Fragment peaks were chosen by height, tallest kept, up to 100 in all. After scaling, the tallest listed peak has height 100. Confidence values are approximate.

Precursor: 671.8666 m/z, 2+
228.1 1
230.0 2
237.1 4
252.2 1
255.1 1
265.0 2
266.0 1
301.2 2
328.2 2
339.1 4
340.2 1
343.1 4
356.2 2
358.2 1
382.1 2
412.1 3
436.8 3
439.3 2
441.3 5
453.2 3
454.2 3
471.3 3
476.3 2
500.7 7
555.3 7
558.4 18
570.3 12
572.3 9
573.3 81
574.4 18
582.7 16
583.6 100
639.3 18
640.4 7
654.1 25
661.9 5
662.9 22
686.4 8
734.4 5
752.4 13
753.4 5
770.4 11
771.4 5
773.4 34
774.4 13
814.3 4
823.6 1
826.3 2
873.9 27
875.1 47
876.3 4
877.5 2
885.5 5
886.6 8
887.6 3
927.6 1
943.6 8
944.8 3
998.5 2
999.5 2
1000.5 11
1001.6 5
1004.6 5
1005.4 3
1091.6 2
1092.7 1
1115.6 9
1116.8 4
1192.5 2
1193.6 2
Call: GAVDGGLSIPHSTK[Label:2H(4)] 99%
Modified residues: a SILAC label on K14
Error: -0.3 ppm
Share of listed intensity explained: 54%
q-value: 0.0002
From protein: Large ribosomal subunit protein uL18 (RPL5, P46777)
Taxon: Homo sapiens
Neutral mass: 1341.719 Da
Peaks accounted for:
- y5, 573.3
- y7, 773.4
- precursor-H2O++, 662.9
- b8-H2O, 639.3
- y11++, 558.4
- y5 isotope, 574.4
- b9-H2O, 752.4
- y7 isotope, 774.4
- b7, 570.3
- y10, 1000.5
- b9, 770.4
- y11, 1115.6
- y6, 686.4
- y9, 943.6
- y8, 886.6
- y5-H2O, 555.3
- b8-H2O isotope, 640.4
- b9-H2O isotope, 753.4
- b9 isotope, 771.4
- y10 isotope, 1001.6
- b11, 1004.6
- y11 isotope, 1116.8
- b4, 343.1
- y3, 339.1
- b11 isotope, 1005.4
- y8 isotope, 887.6
- y4, 476.3
- b5-H2O, 382.1
- b6-H2O, 439.3
- b13, 1192.5
- b13 isotope, 1193.6
- b12, 1091.6
- y2, 252.2
- b12 isotope, 1092.7

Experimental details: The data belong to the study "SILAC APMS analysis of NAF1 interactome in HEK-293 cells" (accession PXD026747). The material is from Homo sapiens. Affinity purification of GFP-tagged H/ACA RNP proteins (NAF1, NHP2, GAR1) from inducible HEK293 cells with SILAC labelling against control cells without the tagged protein. The aim is to map the interactome and the assembly intermediates of box H/ACA RNPs. The sample: strain: Flp-In T-REx 293; material: cells; time: 3 h induction. enzyme=trypsin. The mass spectrometer was LTQ Orbitrap Elite. Low-resolution MS/MS; allow 0.5 m/z on fragment masses.